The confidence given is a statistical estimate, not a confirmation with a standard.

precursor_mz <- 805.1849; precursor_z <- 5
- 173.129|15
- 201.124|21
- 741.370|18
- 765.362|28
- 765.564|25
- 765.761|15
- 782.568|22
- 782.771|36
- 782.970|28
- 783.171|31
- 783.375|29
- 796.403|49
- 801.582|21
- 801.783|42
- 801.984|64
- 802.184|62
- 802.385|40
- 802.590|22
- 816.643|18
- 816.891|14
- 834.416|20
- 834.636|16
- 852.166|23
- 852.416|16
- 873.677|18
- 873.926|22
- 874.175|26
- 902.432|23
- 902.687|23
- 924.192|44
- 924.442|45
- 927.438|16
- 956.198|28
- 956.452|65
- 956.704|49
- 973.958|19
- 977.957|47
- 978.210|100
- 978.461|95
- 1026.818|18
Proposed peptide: ISESNSAAGKAEGSGRPAEDGESAGPKPAEKESGFNAFER (about even)
Precursor neutral mass: 4020.888 Da
Identified fragments: 173.129 -> a2, 201.124 -> b2, 765.362 -> y6-H2O, 782.568 -> y39^5, 782.771 -> y39^5 M+1, 782.970 -> y39^5 M+2, 783.171 -> y39^5 M+3, 783.375 -> y6, 796.403 -> y14-H2O++, 801.582 -> precursor-H2O^5, 801.783 -> precursor-NH3^5, 801.984 -> precursor-NH3^5 M+1, 802.184 -> precursor-NH3^5 M+2, 802.385 -> precursor-NH3^5 M+3, 873.926 -> y16-NH3++, 927.438 -> y8, 977.957 -> b21-NH3++, 978.461 -> b21-NH3++ M+1

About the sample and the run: Derived from Acididesulfobacillus acetoxydans. Sample conditions: strain: DSM 29876; material: cells; medium: anoxic basal medium with glycerol and yeast extract; time: mid-exponential phase; treatment: nitrate as electron acceptor (20 mM nitrate). Enzyme: trypsin. Instrument: Orbitrap Exploris 480; fragmentation: HCD.